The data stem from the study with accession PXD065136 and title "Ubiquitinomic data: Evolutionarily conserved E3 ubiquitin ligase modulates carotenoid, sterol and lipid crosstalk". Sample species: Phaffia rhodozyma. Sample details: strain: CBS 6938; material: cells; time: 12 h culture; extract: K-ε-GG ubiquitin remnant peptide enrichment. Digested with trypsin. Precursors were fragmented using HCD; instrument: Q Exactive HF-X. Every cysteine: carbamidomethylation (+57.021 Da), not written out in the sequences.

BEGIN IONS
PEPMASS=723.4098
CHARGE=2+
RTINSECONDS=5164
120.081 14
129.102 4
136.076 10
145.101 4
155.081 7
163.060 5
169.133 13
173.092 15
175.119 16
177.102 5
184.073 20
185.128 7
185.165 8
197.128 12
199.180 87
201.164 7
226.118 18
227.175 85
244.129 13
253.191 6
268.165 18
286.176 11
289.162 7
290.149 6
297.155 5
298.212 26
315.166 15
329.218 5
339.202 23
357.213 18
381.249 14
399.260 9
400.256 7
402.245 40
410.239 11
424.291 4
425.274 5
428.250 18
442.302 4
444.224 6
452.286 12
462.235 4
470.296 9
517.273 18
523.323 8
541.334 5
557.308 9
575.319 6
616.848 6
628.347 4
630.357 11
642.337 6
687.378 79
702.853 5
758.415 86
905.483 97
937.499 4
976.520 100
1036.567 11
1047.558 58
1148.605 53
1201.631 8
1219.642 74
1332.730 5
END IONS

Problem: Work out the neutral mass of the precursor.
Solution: 1444.805 Da, the result of (m/z minus 1.00728) times 2.

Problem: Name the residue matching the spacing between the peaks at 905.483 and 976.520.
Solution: It works out to 71.037, which fits alanine (A) (residue mass 71.037).

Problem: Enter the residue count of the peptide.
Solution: Length: 14 residues.

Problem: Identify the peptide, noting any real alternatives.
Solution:
1. ILATAAFAGLDLNR | 99%

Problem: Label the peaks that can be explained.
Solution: {"120.081": "imm(F)", "155.081": "int(AT-H2O)", "173.092": "int(AT)", "175.119": "y1", "185.128": "int(LA)", "199.180": "a2", "226.118": "int(ATA-H2O)", "227.175": "b2", "244.129": "int(ATA)", "268.165": "int(LAT-H2O)", "286.176": "int(LAT)", "289.162": "y2", "290.149": "int(AAF)", "298.212": "b3", "315.166": "int(ATAA)", "357.213": "int(LATA)", "381.249": "b4-H2O", "399.260": "b4", "402.245": "y3", "442.302": "a5", "452.286": "b5-H2O", "470.296": "b5", "517.273": "y4", "523.323": "b6-H2O", "541.334": "b6", "630.357": "y5", "687.378": "y6", "758.415": "y7", "905.483": "y8", "976.520": "y9", "1047.558": "y10", "1148.605": "y11", "1201.631": "y12-H2O", "1219.642": "y12", "1332.730": "y13"}